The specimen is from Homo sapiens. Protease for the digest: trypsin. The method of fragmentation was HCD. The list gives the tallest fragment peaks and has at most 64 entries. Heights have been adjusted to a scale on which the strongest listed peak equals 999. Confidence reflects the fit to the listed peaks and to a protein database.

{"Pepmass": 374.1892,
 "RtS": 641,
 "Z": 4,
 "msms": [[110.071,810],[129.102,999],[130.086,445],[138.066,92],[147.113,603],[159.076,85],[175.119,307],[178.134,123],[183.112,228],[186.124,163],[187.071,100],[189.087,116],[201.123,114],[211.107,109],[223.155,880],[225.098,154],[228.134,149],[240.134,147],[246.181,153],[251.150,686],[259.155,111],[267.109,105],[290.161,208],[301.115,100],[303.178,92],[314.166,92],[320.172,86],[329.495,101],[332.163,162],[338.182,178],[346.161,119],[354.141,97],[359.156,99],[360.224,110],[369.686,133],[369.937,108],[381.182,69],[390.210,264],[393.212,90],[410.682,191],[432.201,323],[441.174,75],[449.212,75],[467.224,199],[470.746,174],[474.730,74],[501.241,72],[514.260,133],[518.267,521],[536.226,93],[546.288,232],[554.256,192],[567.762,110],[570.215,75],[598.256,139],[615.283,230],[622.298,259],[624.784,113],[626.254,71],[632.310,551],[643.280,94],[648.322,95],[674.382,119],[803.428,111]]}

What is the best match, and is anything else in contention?
HISESHEKGENVK (0.99)

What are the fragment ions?
110.07 (H immonium), 129.10 (y1-H2O), 130.09 (y1-NH3), 147.11 (y1), 159.08 (internal GE-CO), 183.11 (internal IS-H2O), 186.12 (internal KG), 187.07 (internal GE), 201.12 (internal IS), 223.16 (a2), 225.10 (internal SH), 246.18 (y2), 251.15 (b2), 267.11 (internal HE), 301.12 (internal GEN), 314.17 (y8+++), 320.17 (b3-H2O), 338.18 (b3), 346.16 (b6++), 354.14 (internal ESH), 360.22 (y3), 369.69 (precursor-H2O++++), 369.94 (precursor-H2O++++ M+1), 393.21 (y7-H2O++), 410.68 (b7++), 441.17 (internal SESH), 449.21 (b4-H2O), 467.22 (b4), 470.75 (y8++), 474.73 (b8++), 514.26 (y9++), 546.29 (y5), 554.26 (b5), 567.76 (b10++), 622.30 (y11++), 624.78 (b11++), 674.38 (y6), 803.43 (y7)

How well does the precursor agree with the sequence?
Error +0.5 ppm vs. calculated m/z 374.1890.

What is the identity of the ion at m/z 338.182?
m/z 338.182 represents b3, namely the first 3 residues (HIS), charge 1+.

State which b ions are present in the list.
b2, b3, b4, b5, b6, b7, b8, b10 and b11.

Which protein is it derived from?
Pericentriolar material 1 protein (PCM1, Q15154), residues 1433 to 1445.